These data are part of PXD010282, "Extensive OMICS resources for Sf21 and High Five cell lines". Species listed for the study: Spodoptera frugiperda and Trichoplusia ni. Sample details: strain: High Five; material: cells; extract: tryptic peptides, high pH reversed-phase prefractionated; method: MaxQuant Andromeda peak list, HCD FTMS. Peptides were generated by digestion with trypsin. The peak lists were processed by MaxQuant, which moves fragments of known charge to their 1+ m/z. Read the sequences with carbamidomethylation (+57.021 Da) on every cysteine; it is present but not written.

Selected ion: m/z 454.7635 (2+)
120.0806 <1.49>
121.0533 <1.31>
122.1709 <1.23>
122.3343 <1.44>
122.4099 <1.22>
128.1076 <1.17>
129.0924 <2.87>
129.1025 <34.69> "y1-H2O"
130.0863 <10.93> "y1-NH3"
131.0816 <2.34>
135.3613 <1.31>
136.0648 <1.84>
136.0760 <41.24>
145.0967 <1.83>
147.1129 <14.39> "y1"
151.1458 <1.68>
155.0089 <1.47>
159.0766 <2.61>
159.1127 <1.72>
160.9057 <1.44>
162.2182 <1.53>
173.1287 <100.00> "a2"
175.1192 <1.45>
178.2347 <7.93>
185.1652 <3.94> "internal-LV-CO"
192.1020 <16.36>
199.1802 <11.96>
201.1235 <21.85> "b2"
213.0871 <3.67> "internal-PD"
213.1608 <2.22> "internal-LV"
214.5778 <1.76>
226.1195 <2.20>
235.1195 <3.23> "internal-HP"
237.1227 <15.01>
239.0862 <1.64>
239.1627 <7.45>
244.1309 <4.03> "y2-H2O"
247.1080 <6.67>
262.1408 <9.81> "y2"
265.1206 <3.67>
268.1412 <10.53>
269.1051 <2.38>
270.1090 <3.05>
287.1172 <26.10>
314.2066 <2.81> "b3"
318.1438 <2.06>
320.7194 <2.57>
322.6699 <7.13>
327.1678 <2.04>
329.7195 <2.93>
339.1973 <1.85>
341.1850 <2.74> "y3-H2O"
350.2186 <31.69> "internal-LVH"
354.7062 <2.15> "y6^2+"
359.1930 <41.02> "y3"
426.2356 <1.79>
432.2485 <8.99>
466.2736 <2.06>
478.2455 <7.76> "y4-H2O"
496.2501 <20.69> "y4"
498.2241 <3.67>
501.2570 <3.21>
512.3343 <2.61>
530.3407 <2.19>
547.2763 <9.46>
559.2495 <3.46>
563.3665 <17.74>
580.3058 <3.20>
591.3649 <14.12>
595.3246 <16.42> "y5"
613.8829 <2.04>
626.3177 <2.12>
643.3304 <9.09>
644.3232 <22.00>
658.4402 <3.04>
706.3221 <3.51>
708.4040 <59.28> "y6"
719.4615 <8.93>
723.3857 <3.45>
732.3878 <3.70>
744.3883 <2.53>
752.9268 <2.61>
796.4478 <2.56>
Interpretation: SILVHPDK
Probability correct: 99%
Alternative assignments: -
Mods: none
Elemental formula: C41H69N11O12
Monoisotopic mass: 907.5127 Da
Error: -0.3 ppm
Backbone bonds with an ion: 6 of 7
Cleavage: one end was not made by the enzyme